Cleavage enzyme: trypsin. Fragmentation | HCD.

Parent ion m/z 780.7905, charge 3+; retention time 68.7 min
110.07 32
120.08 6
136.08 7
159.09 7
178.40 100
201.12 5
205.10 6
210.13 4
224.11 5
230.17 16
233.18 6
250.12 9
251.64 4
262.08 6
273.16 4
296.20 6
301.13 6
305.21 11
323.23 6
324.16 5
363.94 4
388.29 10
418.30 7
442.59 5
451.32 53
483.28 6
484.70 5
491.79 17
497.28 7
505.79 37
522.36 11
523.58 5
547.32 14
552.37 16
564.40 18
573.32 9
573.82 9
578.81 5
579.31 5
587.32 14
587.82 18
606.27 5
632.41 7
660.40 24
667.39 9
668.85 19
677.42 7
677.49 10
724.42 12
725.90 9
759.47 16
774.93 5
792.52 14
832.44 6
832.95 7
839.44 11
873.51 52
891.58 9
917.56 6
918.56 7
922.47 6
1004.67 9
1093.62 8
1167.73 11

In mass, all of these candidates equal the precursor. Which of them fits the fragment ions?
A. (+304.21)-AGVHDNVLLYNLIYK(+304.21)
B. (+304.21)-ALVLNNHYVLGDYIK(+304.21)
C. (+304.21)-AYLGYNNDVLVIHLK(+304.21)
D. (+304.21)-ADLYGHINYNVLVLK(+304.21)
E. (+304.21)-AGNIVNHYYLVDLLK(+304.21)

Candidate E. A count of matched b and y ions gives 1 for A, 2 for B, 2 for C, 3 for D and 16 for E.

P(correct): 99%
Peaks accounted for: 110.07 [imm. H], 136.08 [imm. Y], 301.13 [internal HY], 305.21 [whole tag], 451.32 [y1], 497.28 [b7-NH3++], 505.79 [b7++], 547.32 [b3], 564.40 [y2], 578.81 [b8-NH3++], 579.31 [b8-NH3++ isotope], 587.32 [b8++], 587.82 [b8++ isotope], 632.41 [a4], 660.40 [b4], 668.85 [b9++], 677.49 [y3], 759.47 [b5], 774.93 [b11++], 792.52 [y4], 832.44 [b12++], 832.95 [b12++ isotope], 873.51 [b6], 891.58 [y5], 1004.67 [y6], 1167.73 [y7]